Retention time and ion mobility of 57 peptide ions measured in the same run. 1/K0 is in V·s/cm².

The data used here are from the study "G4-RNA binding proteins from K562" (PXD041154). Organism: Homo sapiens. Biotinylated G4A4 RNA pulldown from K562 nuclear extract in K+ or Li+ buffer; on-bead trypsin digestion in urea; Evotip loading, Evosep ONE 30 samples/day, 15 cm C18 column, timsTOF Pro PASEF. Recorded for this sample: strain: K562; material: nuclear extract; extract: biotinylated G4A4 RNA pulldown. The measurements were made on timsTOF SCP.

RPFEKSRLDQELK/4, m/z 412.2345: 13.7 min, 1/K0 0.749
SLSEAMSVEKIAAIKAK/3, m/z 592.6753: 23.7 min, 1/K0 0.882
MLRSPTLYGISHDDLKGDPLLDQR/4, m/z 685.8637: 28.3 min, 1/K0 0.954
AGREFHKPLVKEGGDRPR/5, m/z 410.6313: 7.8 min, 1/K0 0.741
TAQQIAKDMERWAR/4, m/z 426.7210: 25.2 min, 1/K0 0.735
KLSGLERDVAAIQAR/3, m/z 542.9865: 21.3 min, 1/K0 0.837
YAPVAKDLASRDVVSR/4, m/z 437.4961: 16.9 min, 1/K0 0.785
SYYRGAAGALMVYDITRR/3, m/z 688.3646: 28.0 min, 1/K0 0.980
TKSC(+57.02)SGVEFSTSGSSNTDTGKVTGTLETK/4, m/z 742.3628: 17.8 min, 1/K0 0.991
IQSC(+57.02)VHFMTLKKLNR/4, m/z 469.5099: 18.6 min, 1/K0 0.747
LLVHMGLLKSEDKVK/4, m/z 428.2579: 19.7 min, 1/K0 0.758
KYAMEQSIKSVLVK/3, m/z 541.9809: 22.4 min, 1/K0 0.846
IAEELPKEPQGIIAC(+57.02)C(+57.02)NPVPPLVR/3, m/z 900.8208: 30.9 min, 1/K0 0.998
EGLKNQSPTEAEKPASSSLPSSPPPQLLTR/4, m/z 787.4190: 21.5 min, 1/K0 1.050
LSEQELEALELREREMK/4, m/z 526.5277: 24.3 min, 1/K0 0.771
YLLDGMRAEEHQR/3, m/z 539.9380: 18.6 min, 1/K0 0.818
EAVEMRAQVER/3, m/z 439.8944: 13.0 min, 1/K0 0.754
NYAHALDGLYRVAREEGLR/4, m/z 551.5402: 31.6 min, 1/K0 0.795
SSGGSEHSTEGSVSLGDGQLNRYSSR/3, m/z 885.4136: 17.2 min, 1/K0 1.081
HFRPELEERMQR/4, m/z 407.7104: 14.0 min, 1/K0 0.740
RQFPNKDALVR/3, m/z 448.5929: 13.1 min, 1/K0 0.768
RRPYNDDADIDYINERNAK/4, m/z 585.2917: 15.8 min, 1/K0 0.893
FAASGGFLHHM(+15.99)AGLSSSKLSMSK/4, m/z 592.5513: 19.7 min, 1/K0 0.887
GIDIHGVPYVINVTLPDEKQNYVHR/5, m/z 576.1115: 31.1 min, 1/K0 0.821
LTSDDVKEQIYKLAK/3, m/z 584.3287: 28.4 min, 1/K0 0.842
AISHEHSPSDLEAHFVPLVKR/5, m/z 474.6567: 21.5 min, 1/K0 0.813
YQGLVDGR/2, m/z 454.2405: 15.0 min, 1/K0 0.790
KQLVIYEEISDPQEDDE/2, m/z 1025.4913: 30.5 min, 1/K0 1.141
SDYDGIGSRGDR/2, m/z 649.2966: 12.1 min, 1/K0 0.930
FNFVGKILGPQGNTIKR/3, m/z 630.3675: 26.3 min, 1/K0 0.902
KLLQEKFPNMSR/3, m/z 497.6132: 18.0 min, 1/K0 0.804
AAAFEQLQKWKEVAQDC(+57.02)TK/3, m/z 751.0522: 28.5 min, 1/K0 0.962
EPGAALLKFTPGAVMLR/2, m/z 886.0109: 34.9 min, 1/K0 1.155
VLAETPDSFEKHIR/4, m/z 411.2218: 18.9 min, 1/K0 0.736
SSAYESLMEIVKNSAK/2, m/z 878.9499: 37.6 min, 1/K0 1.171
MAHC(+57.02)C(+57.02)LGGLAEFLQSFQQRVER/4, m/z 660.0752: 42.1 min, 1/K0 0.869
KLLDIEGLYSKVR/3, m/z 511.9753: 28.8 min, 1/K0 0.841
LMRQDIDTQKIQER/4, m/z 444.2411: 14.2 min, 1/K0 0.780
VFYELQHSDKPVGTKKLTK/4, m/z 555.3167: 14.2 min, 1/K0 0.855
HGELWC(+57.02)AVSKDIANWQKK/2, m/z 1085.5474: 31.3 min, 1/K0 1.248
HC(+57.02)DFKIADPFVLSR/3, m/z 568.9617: 29.6 min, 1/K0 0.849
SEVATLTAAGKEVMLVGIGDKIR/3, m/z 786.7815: 35.3 min, 1/K0 1.050
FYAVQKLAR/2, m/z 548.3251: 17.8 min, 1/K0 0.899
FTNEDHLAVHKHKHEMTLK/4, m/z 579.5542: 9.7 min, 1/K0 0.835
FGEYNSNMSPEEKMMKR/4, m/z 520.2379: 18.8 min, 1/K0 0.790
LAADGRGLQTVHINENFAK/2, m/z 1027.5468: 21.3 min, 1/K0 1.174
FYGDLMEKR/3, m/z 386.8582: 20.3 min, 1/K0 0.726
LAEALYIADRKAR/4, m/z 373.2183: 17.5 min, 1/K0 0.707
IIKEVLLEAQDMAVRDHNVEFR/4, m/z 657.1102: 32.3 min, 1/K0 0.917
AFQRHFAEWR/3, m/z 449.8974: 17.3 min, 1/K0 0.747
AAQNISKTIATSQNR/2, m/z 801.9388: 12.8 min, 1/K0 1.003
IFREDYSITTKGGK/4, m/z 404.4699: 15.8 min, 1/K0 0.736
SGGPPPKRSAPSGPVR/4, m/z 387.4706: 6.8 min, 1/K0 0.761
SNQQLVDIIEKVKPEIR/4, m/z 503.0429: 32.7 min, 1/K0 0.794
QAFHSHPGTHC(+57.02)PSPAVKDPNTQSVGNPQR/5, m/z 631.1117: 11.1 min, 1/K0 0.912
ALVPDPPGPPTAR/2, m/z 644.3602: 20.9 min, 1/K0 0.923
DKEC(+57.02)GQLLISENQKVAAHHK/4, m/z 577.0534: 13.5 min, 1/K0 0.829